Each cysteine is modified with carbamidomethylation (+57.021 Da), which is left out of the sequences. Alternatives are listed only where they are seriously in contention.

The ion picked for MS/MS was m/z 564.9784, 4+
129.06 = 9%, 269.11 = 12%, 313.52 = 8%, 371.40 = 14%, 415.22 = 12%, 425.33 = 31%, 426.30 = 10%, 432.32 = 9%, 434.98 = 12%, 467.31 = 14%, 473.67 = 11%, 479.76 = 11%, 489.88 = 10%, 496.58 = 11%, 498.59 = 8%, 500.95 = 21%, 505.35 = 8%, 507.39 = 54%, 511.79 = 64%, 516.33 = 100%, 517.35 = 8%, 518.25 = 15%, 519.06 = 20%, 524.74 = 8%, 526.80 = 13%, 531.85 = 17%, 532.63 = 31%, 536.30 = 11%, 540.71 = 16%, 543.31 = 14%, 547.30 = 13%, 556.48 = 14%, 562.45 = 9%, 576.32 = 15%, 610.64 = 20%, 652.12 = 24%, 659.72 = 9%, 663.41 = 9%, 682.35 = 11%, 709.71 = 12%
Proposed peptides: {"REEQT(ph)DTS(ph)DGESVTHHIR": 0.40, "REEQTDT(ph)S(ph)DGESVTHHIR": 0.20, "REEQT(ph)DT(ph)SDGESVTHHIR": 0.20, "REEQT(ph)DTSDGES(ph)VTHHIR": 0.10}
Same sequence; the site is what is uncertain.
Protein: Guanine nucleotide-binding protein-like 1 (GNL1, P36915)
Position in protein: 44-61
Organism: Homo sapiens
Ions assigned for the leading candidate:
mz,ion
425.33,y3+
540.71,parent-H3PO4++++
518.25,y9++
371.40,b6-H3PO4++
543.31,b4+
415.22,b3+
269.11,b2-NH3+
709.71,y12++
426.30,y3+ iso1
489.88,y8++
663.41,y5+
562.45,y4+
129.06,a1+
659.72,y11++
505.35,b8-H3PO4++

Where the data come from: The sample analysed here came from Homo sapiens. Conditions of this sample: material: fresh frozen brain tissue; clinical group: glioblastoma multiforme. MS used: Orbitrap Fusion Lumos. The fragment scans are low resolution (about ±0.5 m/z).